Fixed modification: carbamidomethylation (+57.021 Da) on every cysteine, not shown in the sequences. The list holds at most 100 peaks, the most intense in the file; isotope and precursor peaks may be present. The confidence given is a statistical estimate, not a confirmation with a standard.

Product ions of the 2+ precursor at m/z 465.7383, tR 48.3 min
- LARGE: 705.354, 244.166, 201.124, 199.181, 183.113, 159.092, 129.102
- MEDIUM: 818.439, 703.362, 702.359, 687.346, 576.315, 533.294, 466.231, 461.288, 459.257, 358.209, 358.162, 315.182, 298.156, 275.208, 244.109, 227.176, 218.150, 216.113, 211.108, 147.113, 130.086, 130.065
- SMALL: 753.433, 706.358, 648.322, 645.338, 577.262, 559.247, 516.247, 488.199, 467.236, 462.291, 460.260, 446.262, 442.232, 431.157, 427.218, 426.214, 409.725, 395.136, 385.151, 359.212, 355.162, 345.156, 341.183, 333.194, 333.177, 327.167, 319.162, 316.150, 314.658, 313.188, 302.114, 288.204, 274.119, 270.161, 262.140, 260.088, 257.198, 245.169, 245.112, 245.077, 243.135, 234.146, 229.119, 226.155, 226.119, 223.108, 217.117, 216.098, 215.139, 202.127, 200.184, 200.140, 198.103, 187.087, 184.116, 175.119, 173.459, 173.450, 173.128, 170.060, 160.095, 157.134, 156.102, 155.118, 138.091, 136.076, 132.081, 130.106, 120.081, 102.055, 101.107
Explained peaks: y1-H2O 129.102; imm. W 159.092; y2 244.166; a2 201.124; y1 147.113; y4 459.257; y1-NH3 130.086; y6 702.359; b2-H2O 211.108; y3 358.209; y6+i 703.362; y2-H2O 226.155; y4+i 460.260; y3-NH3 341.183; y2+i 245.169; a1 102.055; a2+i 202.127; imm. W+i 160.095; b2 229.119; y5 645.338; y1-H2O+i 130.106; y5-NH3^2 314.658; y3+i 359.212; y4-NH3 442.232; int GWT 345.156; imm. K 101.107
Peptide candidates:
1) EVGWTNPK - 99%
Elemental formula: C42H63N11O13
Monoisotopic mass: 929.4607 Da
Mass error: +1.5 ppm
Cleavages seen: 6 of 7
Protein match: Probable D-serine dehydratase (dsdA, Q8RFX6)
Organism: Fusobacterium nucleatum
Stretches of unproven order: E1-V2

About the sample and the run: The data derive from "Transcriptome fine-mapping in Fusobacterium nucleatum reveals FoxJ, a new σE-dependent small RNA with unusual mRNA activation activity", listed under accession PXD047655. The sample was obtained from Fusobacterium nucleatum subsp. nucleatum ATCC 23726. Protease used: trypsin. The peptide ions were fragmented by HCD; the mass spectrometer was Orbitrap Fusion.